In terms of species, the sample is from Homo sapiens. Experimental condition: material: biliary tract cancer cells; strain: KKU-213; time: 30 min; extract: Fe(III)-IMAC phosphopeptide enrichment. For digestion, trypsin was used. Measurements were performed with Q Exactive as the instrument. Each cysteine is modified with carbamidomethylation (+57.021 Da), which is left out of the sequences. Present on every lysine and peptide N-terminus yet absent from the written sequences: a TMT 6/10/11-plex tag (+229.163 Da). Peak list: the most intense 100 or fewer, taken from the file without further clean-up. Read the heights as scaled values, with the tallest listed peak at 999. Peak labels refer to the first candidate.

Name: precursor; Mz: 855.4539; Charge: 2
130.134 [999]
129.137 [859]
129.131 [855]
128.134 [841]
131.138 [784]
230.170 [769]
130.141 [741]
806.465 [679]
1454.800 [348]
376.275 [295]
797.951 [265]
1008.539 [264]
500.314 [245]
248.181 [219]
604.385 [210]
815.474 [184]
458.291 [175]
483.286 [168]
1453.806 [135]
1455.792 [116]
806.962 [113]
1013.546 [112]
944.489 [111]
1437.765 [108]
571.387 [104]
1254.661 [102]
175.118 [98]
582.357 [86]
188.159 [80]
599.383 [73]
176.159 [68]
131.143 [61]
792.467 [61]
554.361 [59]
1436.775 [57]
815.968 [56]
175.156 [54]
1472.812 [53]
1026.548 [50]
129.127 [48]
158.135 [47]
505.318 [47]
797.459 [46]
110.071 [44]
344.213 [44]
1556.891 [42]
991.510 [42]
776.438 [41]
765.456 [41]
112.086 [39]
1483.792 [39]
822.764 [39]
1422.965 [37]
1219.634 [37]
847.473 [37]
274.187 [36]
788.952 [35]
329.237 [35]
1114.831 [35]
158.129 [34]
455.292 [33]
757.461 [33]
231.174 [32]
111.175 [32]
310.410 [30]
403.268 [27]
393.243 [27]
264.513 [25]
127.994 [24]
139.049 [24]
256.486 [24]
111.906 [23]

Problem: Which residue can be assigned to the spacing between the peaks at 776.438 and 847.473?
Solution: The gap comes to 71.035. The residue that fits is alanine (A), residue mass 71.037.

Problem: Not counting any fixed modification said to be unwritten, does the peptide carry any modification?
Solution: Yes; phosphorylation on S5.

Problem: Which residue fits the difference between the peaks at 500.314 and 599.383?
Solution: It works out to 99.069, which fits valine (V) (residue mass 99.068).

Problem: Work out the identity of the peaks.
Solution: 376.275 y1, 505.318 y2, 604.385 y3, 776.438 y5, 847.473 y6, 344.213 b1, 500.314 b2, 599.383 b3, 1013.546 y8-H3PO4, 483.286 b2-NH3, 582.357 b3-NH3, 765.456 b5-H3PO4, 1008.539 b8-H3PO4, 571.387 a3, 806.465 p-H3PO4++, 112.086 R-NH3 immonium, 230.170 cleaved tag, 128.134 reporter ion, 129.127 reporter ion, 129.131 reporter ion, 129.137 reporter ion, 130.134 reporter ion, 130.141 reporter ion, 131.138 reporter ion, 131.143 reporter ion, 231.174 cleaved tag iso1, 806.962 p-H3PO4++ iso1

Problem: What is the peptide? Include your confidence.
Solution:
#1 NRVPS(ph)AGDVEK	confident

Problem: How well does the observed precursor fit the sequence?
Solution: Calculation gives m/z 855.4530, hence an error of +1.0 ppm.